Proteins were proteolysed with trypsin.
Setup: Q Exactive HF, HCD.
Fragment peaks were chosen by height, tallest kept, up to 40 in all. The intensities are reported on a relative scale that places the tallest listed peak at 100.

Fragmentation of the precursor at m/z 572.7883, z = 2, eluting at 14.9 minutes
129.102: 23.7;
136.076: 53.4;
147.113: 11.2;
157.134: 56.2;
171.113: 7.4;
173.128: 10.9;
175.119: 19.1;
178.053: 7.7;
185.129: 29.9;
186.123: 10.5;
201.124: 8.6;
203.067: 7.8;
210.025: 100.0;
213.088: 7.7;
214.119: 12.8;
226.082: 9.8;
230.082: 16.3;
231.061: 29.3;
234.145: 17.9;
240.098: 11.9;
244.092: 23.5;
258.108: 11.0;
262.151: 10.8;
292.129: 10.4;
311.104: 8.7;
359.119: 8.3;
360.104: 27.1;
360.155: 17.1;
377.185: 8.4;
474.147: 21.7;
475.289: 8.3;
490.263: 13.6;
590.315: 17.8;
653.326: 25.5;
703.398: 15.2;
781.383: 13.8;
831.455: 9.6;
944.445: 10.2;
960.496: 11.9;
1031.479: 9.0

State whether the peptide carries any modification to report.
No reportable modification.

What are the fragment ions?
* 175.12 = y1 +R
* 490.26 = y4 +ISD
* 653.33 = y5 +Y
* 781.38 = y6 +Q
* 944.45 = y7 +Y
* 1031.48 = y8 +S
* 201.12 = b2 +LS
* 360.16 = y3-NH3
* 173.13 = a2
* 136.08 = imm(Y)

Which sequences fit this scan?
LSYQYISDR
Confidence: confident, 99%
Probable second peptide in the scan: ALEQLDAAVSK, 2+, precursor 572.82. Ions: y1 147.11, b2 185.13, y2 234.15, y5 475.29, y6 590.32, y7 703.40, y8 831.46, y9 960.50